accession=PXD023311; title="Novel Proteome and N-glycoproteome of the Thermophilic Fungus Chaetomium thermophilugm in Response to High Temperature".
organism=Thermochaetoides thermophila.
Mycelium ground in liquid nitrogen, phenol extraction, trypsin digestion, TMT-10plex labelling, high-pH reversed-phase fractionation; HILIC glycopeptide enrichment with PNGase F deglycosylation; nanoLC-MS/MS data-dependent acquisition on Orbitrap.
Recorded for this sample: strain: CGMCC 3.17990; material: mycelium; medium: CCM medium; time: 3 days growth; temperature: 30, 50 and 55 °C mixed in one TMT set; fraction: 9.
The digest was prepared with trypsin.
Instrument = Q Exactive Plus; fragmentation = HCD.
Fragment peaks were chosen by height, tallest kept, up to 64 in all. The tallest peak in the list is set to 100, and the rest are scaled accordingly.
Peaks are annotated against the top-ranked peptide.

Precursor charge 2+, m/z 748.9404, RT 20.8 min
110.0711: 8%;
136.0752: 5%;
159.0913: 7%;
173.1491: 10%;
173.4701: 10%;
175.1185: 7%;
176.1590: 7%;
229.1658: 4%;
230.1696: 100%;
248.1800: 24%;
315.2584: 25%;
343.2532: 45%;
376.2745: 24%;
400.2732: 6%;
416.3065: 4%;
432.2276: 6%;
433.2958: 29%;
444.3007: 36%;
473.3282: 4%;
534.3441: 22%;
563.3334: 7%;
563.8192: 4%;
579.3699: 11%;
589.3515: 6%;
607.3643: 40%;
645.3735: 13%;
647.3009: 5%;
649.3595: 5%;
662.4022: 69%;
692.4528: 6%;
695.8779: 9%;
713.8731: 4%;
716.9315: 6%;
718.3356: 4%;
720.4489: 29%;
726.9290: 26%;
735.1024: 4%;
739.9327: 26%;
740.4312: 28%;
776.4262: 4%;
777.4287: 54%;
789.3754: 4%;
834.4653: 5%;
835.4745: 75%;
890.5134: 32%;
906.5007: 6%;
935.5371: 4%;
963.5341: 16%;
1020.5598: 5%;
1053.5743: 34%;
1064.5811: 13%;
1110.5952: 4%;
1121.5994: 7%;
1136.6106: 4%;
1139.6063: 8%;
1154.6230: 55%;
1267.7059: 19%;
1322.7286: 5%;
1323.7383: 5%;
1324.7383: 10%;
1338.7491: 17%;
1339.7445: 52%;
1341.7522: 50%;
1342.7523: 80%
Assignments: y1 376.2745, y2 433.2958, y3 534.3441, y4 662.4022, y5 777.4287, y6 890.5134, y7 1053.5743, y8 1154.6230, b1 343.2532, b2 444.3007, b3 607.3643, b4 720.4489, b5 835.4745, b6 963.5341, b7 1064.5811, b8 1121.5994, y4-NH3 645.3735, y8-H2O 1136.6106, b3-H2O 589.3515, a1 315.2584, a2 416.3065, a3 579.3699, a4 692.4528, a6 935.5371, prec-H2O++ 739.9327, prec-NH3++ 740.4312, immonium Y 136.0752, cleaved tag 230.1696
Possible peptides:
- (tmt)-LTYIDQTGK(tmt) - firm, 99%
Modifications: a TMT 6/10/11-plex tag on the N-terminus and a TMT 6/10/11-plex tag on K9
Monoisotopic mass: 1495.8652 Da
Share of listed intensity explained: 65%
Cleavages seen: 8 of 8
Organism: Chaetomium thermophilum
Measured neutral mass: 1495.866 Da